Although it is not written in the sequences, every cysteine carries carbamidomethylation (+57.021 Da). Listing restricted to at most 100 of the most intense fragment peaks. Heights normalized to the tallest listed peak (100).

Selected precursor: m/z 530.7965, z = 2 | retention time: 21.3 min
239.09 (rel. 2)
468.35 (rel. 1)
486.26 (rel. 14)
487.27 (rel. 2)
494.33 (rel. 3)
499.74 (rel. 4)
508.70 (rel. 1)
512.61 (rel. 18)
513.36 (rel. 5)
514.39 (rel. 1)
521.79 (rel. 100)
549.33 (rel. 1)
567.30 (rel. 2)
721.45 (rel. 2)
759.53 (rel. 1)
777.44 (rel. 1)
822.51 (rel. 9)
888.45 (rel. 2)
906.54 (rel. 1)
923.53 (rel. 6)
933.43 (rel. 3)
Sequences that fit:
  HTTVQPLEK[+8.0142], low
  HTTVQPIEK[+8.0142], low
Observed mass: 1059.578 Da
Peaks accounted for, taking the likeliest candidate: b2 = 239.09, y4 = 494.33, parent-H2O++ = 521.79, b5-H2O = 549.33, b5 = 567.30, b7 = 777.44, y7 = 822.51, b8-H2O = 888.45, y8 = 923.53

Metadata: The sample was sourced from Staphylococcus aureus subsp. aureus str. Newman. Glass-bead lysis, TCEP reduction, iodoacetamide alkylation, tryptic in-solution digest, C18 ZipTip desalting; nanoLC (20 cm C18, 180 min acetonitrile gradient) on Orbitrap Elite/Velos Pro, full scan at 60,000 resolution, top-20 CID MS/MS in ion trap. Peptides were produced with trypsin as the protease. Fragmentation mode: CID. Expect fragment mass errors of up to 0.5 m/z.